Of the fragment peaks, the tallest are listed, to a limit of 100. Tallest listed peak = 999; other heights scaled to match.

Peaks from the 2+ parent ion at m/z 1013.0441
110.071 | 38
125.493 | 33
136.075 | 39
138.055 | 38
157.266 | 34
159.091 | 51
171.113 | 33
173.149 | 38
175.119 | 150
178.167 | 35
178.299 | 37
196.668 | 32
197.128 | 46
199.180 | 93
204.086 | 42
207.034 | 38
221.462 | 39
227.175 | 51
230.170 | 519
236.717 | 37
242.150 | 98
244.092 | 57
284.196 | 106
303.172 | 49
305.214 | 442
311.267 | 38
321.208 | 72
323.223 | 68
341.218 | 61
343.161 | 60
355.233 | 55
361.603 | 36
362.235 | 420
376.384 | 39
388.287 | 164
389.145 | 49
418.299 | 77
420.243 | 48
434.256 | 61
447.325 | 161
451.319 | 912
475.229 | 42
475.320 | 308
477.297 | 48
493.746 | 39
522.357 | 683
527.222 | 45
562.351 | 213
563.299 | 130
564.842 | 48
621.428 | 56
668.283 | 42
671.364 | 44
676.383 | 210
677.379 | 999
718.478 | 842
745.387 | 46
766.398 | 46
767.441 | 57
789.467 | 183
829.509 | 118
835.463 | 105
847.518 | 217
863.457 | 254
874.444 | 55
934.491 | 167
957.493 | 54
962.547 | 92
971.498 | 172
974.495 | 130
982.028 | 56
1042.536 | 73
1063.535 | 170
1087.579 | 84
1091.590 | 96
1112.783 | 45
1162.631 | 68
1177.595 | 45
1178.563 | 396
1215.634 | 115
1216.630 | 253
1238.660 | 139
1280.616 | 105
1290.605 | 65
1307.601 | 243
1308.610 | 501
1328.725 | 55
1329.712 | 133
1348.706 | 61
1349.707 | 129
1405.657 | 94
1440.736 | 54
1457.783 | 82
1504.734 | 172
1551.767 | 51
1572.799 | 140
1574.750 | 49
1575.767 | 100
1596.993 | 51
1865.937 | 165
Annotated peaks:
m/z 677.38: b4
m/z 451.32: y1
m/z 718.48: y4
m/z 522.36: y2
m/z 305.21: intact tag
m/z 362.24: b1
m/z 1178.56: b8
m/z 475.32: b2
m/z 863.46: b5
m/z 1307.60: b9
m/z 847.52: y5
m/z 562.35: b3
m/z 1063.54: b7
m/z 934.49: b6
m/z 447.33: a2
m/z 829.51: y5-H2O
m/z 835.46: a5
m/z 1091.59: y7
m/z 962.55: y6
m/z 1162.63: y8
m/z 1348.71: y9
m/z 621.43: y3
m/z 159.09: W immonium
m/z 389.15: int SDW
m/z 1574.75: b12
m/z 197.13: int PV
m/z 171.11: int VA
Suggested sequence: (+304.21)-GLSDWAEDEPVAK(+304.21) (confidence 99%)
PTMs: a TMTpro tag on the N-terminus and a TMTpro tag on K13; Mass error: +1.2 ppm; Matched intensity: 53%; Bond coverage: 12 of 12; Protein match: Aldehyde dehydrogenase, dimeric NADP-preferring (Aldh3a1, P47739); Position in protein: 77-89; Taxon: Mus musculus; Neutral mass: 2024.074 Da; Order taken from the database: none

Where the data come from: The analysed material came from Mus musculus. Sample conditions: strain: C57BL/6J; genotype: wild type; mixed in run: ages 6, 15, 24 and 30 months. Protease for the digest: trypsin. Measurements were performed with Orbitrap Fusion Lumos as the instrument.